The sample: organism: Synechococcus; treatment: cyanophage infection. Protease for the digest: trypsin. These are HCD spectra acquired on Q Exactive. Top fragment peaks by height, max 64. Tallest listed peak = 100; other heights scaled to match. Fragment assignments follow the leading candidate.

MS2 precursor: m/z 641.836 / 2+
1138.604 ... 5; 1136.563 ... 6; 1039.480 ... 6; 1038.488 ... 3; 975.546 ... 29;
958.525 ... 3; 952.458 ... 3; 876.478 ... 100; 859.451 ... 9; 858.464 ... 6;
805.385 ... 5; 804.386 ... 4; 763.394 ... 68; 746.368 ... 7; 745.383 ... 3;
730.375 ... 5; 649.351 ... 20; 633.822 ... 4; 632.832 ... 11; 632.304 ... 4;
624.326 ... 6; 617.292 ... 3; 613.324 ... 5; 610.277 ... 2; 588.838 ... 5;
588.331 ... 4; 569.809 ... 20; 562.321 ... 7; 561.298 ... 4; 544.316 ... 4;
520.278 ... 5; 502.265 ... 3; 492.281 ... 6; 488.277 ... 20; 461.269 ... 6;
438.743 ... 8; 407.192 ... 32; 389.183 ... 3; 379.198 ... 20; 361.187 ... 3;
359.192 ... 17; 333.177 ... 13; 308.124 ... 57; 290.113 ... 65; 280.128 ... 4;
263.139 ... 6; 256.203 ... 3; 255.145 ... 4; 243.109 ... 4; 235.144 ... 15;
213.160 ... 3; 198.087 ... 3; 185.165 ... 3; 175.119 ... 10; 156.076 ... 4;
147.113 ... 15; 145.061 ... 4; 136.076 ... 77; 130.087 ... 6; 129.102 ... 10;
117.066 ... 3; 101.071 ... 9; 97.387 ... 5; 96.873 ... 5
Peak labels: 147.113 (y1 +K) | 333.177 (y3 +GE) | 461.269 (y4 +K) | 562.321 (y5 +T) | 649.351 (y6 +S) | 763.394 (y7 +N) | 876.478 (y8 +L) | 438.743 (y8++) | 975.546 (y9 +V) | 488.277 (y9++) | 1138.604 (y10 +Y) | 569.809 (y10++) | 613.324 (y11++ +S) | 145.061 (b2 +GS) | 308.124 (b3 +Y) | 407.192 (b4 +V) | 520.278 (b5 +L) | 1136.563 (b11) | 129.102 (y1-H2O) | 130.087 (y1-NH3) | 745.383 (y7-H2O) | 746.368 (y7-NH3) | 858.464 (y8-H2O) | 859.451 (y8-NH3) | 958.525 (y9-NH3) | 561.298 (y10-NH3++) | 290.113 (b3-H2O) | 389.183 (b4-H2O) | 502.265 (b5-H2O) | 617.292 (b6-NH3) | 804.386 (b8-H2O) | 117.066 (a2) | 280.128 (a3) | 379.198 (a4) | 492.281 (a5) | 632.832 (parent-H2O++) | 185.165 (internal VL-CO) | 213.160 (internal VL) | 235.144 (internal YV-CO) | 263.139 (internal YV) | 136.076 (immonium Y)
Likeliest peptide: GSYVLNSTKGEK (confidence 99%)
Elemental formula: C55H91N15O20; Calculated monoisotopic mass: 1281.6565 Da; Matched intensity: 85%; Backbone bonds with an ion: 10 of 11; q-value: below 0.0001; Stretches of unproven order: G10-E11